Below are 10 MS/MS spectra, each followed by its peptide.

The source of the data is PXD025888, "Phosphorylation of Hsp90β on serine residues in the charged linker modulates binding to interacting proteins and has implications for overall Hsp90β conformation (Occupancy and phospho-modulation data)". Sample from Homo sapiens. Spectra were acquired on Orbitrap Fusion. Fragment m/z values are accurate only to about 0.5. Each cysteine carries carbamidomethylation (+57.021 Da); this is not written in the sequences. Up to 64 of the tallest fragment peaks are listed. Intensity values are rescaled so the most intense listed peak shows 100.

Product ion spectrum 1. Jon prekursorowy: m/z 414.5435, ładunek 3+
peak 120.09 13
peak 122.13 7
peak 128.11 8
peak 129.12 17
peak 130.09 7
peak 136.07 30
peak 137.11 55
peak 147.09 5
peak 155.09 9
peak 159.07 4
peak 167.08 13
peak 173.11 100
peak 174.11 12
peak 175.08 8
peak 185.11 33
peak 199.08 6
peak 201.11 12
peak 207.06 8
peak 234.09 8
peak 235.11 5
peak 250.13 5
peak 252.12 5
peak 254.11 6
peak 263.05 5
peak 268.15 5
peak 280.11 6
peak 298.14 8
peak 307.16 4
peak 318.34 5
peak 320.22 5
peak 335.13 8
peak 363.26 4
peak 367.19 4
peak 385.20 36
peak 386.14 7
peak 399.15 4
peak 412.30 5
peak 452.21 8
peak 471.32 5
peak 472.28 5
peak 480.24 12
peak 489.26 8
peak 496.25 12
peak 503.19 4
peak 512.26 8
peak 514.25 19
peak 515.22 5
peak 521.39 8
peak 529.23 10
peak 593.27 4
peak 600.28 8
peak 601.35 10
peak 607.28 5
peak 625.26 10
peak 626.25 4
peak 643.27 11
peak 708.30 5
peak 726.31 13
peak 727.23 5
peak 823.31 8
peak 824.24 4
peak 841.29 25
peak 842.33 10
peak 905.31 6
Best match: SLK[Label:13C(6)15N(2)]DM[Oxidation]EESIR[Label:13C(6)15N(4)]
Match confidence: 99%
PTMs: a heavy SILAC label on K3, oxidation on M5 and a heavy SILAC label on R10; Formula: C37[13C]12H86N8[15N]6O20S; Monoisotopic mass: 1240.6088 Da; Error: -0.1 ppm; Stretches of unproven order: S1-L2
Peaks accounted for:
173.11  a2
385.20  y3
185.11  y1
514.25  y4
167.08  y1-H2O
496.25  y4-H2O
201.11  b2
643.27  y5
529.23  b9 2+
625.26  y5-H2O
521.39  y8 2+
452.21  b4
298.14  y2
386.14  y3 M+1
905.31  y7
515.22  y4 M+1
320.22  b3-NH3
367.19  y3-H2O

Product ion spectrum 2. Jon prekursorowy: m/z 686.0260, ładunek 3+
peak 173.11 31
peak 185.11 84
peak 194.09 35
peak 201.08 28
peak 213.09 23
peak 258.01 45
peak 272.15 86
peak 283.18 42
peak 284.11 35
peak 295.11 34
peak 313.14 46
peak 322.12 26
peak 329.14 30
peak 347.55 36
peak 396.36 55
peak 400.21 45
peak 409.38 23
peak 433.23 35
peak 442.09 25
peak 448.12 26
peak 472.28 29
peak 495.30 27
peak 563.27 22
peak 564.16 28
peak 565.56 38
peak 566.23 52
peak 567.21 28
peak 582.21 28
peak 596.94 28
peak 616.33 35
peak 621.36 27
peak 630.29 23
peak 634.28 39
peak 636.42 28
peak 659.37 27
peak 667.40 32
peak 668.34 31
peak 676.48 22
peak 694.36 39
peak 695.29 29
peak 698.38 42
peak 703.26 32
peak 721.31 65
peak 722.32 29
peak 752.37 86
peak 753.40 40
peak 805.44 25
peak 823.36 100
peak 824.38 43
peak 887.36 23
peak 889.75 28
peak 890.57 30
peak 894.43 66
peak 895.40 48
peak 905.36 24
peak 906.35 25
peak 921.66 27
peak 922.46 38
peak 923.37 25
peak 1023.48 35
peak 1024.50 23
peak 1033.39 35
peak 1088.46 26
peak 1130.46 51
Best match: AGGK[Label:13C(6)15N(2)]PSQSPSQEAAGEAVLGAK[Label:13C(6)15N(2)]
Match confidence: 99%
PTMs: a heavy SILAC label on K4 and a heavy SILAC label on K22; Formula: C73[13C]12H142N22[15N]4O32; Monoisotopic mass: 2055.0567 Da; Error: -0.3 ppm; Stretches of unproven order: A1-K4, P5-Q7, P9-S10, G15-E16, G20-K22
Peaks accounted for:
823.36  y9
752.37  y8
894.43  y10
721.31  b8
396.36  y4
566.23  y6
895.40  y10 M+1
824.38  y9 M+1
283.18  y3
753.40  y8 M+1
634.28  b7
1023.48  y11
1033.39  b11
722.32  b8 M+1
582.21  b12 2+
495.30  y5
659.37  y14-H2O 2+
322.12  b4
805.44  y9-H2O
905.36  b10
887.36  b19 2+ or b10-H2O
1024.50  y11 M+1

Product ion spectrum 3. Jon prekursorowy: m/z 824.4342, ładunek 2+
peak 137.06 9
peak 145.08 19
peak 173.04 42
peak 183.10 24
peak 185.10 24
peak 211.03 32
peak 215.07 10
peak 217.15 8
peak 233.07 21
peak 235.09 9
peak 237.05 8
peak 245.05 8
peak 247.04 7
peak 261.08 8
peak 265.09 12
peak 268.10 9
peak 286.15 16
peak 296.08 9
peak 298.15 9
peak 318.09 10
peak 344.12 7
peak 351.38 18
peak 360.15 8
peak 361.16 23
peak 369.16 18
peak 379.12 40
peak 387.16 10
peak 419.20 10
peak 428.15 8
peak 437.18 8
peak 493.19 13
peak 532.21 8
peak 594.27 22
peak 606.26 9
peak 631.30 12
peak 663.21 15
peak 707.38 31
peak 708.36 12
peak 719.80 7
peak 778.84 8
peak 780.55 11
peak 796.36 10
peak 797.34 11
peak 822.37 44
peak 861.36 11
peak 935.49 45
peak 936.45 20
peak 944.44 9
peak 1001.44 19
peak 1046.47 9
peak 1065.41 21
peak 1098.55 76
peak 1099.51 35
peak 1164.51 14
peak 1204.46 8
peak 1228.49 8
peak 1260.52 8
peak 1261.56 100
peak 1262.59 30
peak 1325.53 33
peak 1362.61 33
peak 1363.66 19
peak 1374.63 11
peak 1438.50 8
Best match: TALTYYLDITNPPR[Label:13C(6)15N(4)]
Match confidence: 99%
PTMs: a heavy SILAC label on R14; Formula: C69[13C]6H116N14[15N]4O23; Monoisotopic mass: 1646.8543 Da; Error: -0.3 ppm; Stretches of unproven order: T1-A2
Peaks accounted for:
1261.56  y10
1098.55  y9
935.49  y8
822.37  y7
173.04  b2
379.12  y3
1099.51  y9 M+1
1362.61  y11
707.38  y6
1262.59  y10 M+1
185.10  y1
361.16  y3-H2O
594.27  y5
936.45  y8 M+1
1363.66  y11 M+1
145.08  a2
369.16  b4-H2O
286.15  b3
493.19  y4
631.30  y10 2+
265.09  y2-NH3
708.36  y6 M+1
387.16  b4
268.10  b3-H2O
532.21  b5-H2O

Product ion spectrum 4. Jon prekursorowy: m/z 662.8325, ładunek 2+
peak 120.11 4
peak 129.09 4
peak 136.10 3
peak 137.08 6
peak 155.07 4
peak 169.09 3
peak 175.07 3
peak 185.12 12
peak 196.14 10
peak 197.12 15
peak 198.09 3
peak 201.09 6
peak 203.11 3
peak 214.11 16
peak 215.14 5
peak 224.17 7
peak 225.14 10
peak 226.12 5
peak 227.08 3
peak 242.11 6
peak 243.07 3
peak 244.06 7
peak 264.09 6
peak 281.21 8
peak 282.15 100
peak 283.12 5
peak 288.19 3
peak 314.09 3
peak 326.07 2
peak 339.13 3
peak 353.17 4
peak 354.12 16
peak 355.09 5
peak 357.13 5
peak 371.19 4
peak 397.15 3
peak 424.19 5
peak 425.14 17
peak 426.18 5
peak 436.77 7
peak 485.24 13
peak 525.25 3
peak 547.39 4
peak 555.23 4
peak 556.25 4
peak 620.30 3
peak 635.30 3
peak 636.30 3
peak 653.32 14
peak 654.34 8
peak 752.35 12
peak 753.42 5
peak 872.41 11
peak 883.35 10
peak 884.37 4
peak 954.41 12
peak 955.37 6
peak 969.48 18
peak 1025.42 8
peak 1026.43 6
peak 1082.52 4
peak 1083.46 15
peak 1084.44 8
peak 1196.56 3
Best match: QLEAMVQQDPR[Label:13C(6)15N(4)]
Match confidence: 99%
PTMs: a heavy SILAC label on R11; Formula: C48[13C]6H91N13[15N]4O19S; Monoisotopic mass: 1323.6481 Da; Error: +1.8 ppm; Stretches of unproven order: none
Peaks accounted for:
282.15  y2
425.14  b4-NH3
354.12  b3-NH3
214.11  a2
1083.46  y9
653.32  y5
752.35  y6
954.41  y8
185.12  y1
883.35  y7
225.14  b2-NH3
1084.44  y9 M+1
1025.42  b9-H2O
224.17  b2-H2O
242.11  b2
264.09  y2-H2O
955.37  y8 M+1
426.18  b4-NH3 M+1
424.19  b4-H2O
355.09  b3-NH3 M+1
753.42  y6 M+1
556.25  b5-NH3
884.37  y7 M+1
555.23  b5-H2O
353.17  b3-H2O
371.19  b3
525.25  y4
636.30  y5-NH3
397.15  y3
635.30  y5-H2O
1196.56  y10

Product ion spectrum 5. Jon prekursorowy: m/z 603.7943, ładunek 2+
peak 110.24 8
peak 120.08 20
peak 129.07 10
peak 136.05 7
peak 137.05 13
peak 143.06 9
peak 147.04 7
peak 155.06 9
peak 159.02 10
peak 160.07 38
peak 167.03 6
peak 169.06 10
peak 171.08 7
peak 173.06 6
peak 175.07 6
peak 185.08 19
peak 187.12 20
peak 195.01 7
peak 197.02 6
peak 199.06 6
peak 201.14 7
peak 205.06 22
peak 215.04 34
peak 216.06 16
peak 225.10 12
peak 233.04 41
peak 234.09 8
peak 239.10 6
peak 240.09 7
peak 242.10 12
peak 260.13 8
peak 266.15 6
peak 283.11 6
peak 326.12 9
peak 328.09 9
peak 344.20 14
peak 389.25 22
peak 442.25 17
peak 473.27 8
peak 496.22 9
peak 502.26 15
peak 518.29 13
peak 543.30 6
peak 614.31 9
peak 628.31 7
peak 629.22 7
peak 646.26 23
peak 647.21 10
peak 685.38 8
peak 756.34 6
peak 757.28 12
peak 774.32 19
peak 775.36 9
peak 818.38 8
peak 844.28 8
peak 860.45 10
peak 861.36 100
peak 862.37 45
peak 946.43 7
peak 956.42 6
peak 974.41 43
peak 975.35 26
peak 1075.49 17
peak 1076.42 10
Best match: MTISQQEFGR[Label:13C(6)15N(4)]
Match confidence: 99%
PTMs: a heavy SILAC label on R10; Formula: C44[13C]6H81N11[15N]4O17S; Monoisotopic mass: 1205.5738 Da; Error: +0.2 ppm; Stretches of unproven order: none
Peaks accounted for:
861.36  y7
862.37  y7 M+1
974.41  y8
233.04  b2
215.04  b2-H2O
975.35  y8 M+1
646.26  y5
389.25  y3
205.06  a2
120.08  imm(F)
774.32  y6
185.08  y1
1075.49  y9
518.29  y4
242.10  y2
225.10  y2-NH3
757.28  y6-NH3
647.21  y5 M+1
1076.42  y9 M+1
775.36  y6 M+1
328.09  b3-H2O
818.38  b7
628.31  y5-H2O
543.30  b5-H2O
167.03  y1-H2O
756.34  y6-H2O
956.42  y8-H2O

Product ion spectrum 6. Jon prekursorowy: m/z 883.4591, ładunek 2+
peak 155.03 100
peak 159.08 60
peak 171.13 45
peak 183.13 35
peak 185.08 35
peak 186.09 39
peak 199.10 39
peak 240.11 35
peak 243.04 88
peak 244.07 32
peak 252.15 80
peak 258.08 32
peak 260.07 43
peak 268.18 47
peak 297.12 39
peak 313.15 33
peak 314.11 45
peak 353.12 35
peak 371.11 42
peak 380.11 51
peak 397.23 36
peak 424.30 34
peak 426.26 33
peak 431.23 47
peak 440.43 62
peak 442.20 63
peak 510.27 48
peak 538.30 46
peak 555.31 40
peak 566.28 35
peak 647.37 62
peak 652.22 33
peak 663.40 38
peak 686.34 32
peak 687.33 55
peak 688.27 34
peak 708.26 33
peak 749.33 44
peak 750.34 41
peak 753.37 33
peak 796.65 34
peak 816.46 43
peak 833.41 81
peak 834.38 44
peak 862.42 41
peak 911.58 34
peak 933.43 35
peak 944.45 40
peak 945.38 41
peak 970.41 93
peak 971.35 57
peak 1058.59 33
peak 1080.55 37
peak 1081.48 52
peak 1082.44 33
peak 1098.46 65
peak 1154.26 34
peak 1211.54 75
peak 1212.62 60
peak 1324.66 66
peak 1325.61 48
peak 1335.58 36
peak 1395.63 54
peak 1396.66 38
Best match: GGQQALLQHWSEYIK[Label:13C(6)15N(2)]
Match confidence: 99%
PTMs: a heavy SILAC label on K15; Formula: C74[13C]6H120N20[15N]2O23; Monoisotopic mass: 1764.9039 Da; Error: -0.1 ppm; Stretches of unproven order: G1-Q3, S11-E12
Peaks accounted for:
155.03  y1
970.41  y7
243.04  b3
833.41  y6
1211.54  y9
1324.66  y10
1098.46  y8
442.20  b5
647.37  y5
159.08  imm(W)
1212.62  y9 M+1
971.35  y7 M+1
1395.63  y11
1325.61  y10 M+1
431.23  y3
268.18  y2
834.38  y6 M+1
371.11  b4
555.31  b6
1396.66  y11 M+1
1335.58  b12
933.43  b9
353.12  b4-H2O

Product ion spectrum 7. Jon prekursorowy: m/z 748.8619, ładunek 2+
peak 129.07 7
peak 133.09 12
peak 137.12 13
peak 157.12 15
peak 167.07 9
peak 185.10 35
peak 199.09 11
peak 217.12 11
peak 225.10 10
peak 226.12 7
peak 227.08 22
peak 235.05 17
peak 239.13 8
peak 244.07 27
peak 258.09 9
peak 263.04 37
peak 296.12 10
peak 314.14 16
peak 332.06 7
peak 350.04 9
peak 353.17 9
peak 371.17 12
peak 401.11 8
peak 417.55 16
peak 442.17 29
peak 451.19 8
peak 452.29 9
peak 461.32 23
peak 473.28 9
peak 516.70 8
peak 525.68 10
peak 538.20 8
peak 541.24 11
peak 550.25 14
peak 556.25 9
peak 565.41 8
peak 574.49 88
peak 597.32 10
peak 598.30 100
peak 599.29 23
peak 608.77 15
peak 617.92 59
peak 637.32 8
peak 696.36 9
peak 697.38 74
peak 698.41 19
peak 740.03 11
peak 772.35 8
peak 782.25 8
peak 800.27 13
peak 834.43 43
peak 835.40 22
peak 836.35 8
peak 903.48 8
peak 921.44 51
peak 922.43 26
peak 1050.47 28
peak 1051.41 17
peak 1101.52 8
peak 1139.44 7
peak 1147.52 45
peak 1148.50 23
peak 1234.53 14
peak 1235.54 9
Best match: FDSPESHVGVAWR[Label:13C(6)15N(4)]
Match confidence: 99%
PTMs: a heavy SILAC label on R13; Formula: C61[13C]6H95N15[15N]4O20; Monoisotopic mass: 1495.7083 Da; Error: +0.6 ppm; Stretches of unproven order: F1-D2
Peaks accounted for:
598.30  y5
574.49  y10 2+
697.38  y6
617.92  y11 2+
921.44  y8
1147.52  y10
834.43  y7
263.04  b2
185.10  y1
442.17  y3
1050.47  y9
922.43  y8 M+1
599.29  y5 M+1
1148.50  y10 M+1
461.32  y8 2+
835.40  y7 M+1
698.41  y6 M+1
235.05  a2
1051.41  y9 M+1
1234.53  y11
800.27  b7
371.17  y2
740.03  p-H2O 2+
541.24  y4
525.68  y9 2+
350.04  b3
1235.54  y11 M+1
353.17  y2-H2O
167.07  y1-H2O
782.25  b7-H2O
565.41  y10-H2O 2+
332.06  b3-H2O

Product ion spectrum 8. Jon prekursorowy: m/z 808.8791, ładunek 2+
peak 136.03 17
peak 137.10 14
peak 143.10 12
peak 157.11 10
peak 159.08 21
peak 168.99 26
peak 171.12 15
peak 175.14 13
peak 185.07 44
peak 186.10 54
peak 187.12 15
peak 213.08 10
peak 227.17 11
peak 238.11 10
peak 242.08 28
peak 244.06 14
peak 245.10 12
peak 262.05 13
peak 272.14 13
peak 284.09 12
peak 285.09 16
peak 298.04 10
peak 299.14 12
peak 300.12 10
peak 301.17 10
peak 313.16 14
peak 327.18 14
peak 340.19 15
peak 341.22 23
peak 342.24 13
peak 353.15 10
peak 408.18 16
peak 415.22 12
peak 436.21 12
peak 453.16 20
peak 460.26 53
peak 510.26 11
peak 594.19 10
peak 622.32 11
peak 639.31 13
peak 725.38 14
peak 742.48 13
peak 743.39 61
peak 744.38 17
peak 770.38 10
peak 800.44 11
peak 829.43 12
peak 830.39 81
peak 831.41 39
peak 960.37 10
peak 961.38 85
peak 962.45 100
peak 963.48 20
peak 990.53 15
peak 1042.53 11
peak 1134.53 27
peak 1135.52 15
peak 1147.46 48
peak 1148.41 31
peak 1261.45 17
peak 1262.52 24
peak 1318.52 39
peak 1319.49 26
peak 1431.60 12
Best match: GQLGNWMSPADFQR[Label:13C(6)15N(4)]
Match confidence: 99%
PTMs: a heavy SILAC label on R14; Formula: C64[13C]6H103N17[15N]4O21S; Monoisotopic mass: 1615.7441 Da; Error: -0.3 ppm; Stretches of unproven order: G1-Q2, P9-A10
Peaks accounted for:
961.38  y8
830.39  y7
743.39  y6
186.10  b2
460.26  y3
1147.46  y9
185.07  y1
1318.52  y11
831.41  y7 M+1
1148.41  y9 M+1
1319.49  y11 M+1
168.99  b2-NH3
159.08  imm(W)
453.16  b5-NH3
744.38  y6 M+1
1261.45  y10
313.16  y2
725.38  y6-H2O
639.31  b6-NH3
299.14  b3
1431.60  y12
1042.53  b10
770.38  b7-NH3

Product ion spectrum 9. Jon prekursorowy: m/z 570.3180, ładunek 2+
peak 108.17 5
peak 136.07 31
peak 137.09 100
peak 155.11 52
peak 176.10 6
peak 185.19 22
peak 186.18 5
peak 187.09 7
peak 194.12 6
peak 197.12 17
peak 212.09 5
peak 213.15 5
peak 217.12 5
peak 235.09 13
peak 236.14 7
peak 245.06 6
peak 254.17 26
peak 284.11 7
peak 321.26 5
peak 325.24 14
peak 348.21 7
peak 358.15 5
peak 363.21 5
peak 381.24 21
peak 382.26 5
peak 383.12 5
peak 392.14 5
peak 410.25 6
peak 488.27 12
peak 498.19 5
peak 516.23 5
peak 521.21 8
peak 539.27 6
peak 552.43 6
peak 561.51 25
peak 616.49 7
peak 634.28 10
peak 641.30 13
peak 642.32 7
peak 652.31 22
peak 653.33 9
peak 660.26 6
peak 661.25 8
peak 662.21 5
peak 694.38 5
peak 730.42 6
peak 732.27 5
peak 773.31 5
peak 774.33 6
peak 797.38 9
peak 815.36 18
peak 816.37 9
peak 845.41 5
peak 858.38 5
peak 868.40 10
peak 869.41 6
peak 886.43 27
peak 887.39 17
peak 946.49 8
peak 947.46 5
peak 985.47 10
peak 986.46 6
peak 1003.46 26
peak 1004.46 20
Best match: K[Label:13C(6)15N(2)]GTDELYAVK[Label:13C(6)15N(2)]
Match confidence: 99%
PTMs: a heavy SILAC label on K1 and a heavy SILAC label on K10; Formula: C38[13C]12H82N8[15N]4O17; Monoisotopic mass: 1138.6205 Da; Error: +0.8 ppm; Stretches of unproven order: none
Peaks accounted for:
137.09  y1-H2O
155.11  y1
136.07  imm(Y)
886.43  b8
1003.46  y9
254.17  y2
561.51  p-H2O 2+
652.31  b6
1004.46  y9 M+1
815.36  b7
887.39  b8 M+1
325.24  y3
488.27  y4
634.28  b6-H2O
985.47  b9
868.40  b8-H2O
797.38  b7-H2O
653.33  b6 M+1
816.37  b7 M+1
521.21  b5-H2O
946.49  y8
539.27  b5
730.42  y6
176.10  b2-H2O
410.25  b4
194.12  b2
858.38  a8
845.41  y7
392.14  b4-H2O
947.46  y8 M+1

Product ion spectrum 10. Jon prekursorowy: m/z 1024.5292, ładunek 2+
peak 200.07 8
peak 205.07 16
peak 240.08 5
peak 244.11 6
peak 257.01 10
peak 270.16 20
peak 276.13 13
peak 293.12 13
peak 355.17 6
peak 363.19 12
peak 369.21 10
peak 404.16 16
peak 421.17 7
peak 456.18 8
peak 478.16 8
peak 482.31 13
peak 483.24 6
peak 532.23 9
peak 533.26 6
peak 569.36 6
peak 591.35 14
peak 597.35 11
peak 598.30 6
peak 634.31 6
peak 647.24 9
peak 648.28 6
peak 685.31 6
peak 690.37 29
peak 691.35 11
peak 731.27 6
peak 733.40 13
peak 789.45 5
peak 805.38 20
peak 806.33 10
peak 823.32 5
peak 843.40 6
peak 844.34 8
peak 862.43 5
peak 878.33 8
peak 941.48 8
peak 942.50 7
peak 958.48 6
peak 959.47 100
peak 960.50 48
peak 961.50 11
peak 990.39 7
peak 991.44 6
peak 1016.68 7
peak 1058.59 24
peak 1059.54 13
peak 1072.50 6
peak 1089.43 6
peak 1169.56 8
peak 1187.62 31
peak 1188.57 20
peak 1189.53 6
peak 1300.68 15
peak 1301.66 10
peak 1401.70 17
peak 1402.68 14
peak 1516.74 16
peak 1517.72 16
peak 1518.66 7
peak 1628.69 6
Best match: FGAQQDTIEVPEK[Label:13C(6)15N(2)]DLVDK[Label:13C(6)15N(2)]
Match confidence: 99%
PTMs: a heavy SILAC label on K13 and a heavy SILAC label on K18; Formula: C77[13C]12H142N18[15N]4O32; Monoisotopic mass: 2047.0444 Da; Error: -0.3 ppm; Stretches of unproven order: F1-G2, D17-K18
Peaks accounted for:
959.47  y8
960.50  y8 M+1
1187.62  y10
1058.59  y9
1188.57  y10 M+1
270.16  y2
1401.70  y12
1517.72  y13 M+1
1516.74  y13
404.16  b4
205.07  b2
1300.68  y11
1402.68  y12 M+1
482.31  y4
1059.54  y9 M+1
733.40  y6
276.13  b3
597.35  y5
1301.66  y11 M+1
369.21  y3
647.24  b6
532.23  b5
1169.56  b11-NH3 or y10-H2O
941.48  y8-H2O
844.34  b8-NH3
990.39  b9
1089.43  b10
731.27  b7-NH3
483.24  y4 M+1
843.40  b8-H2O
1072.50  b10-NH3
862.43  y7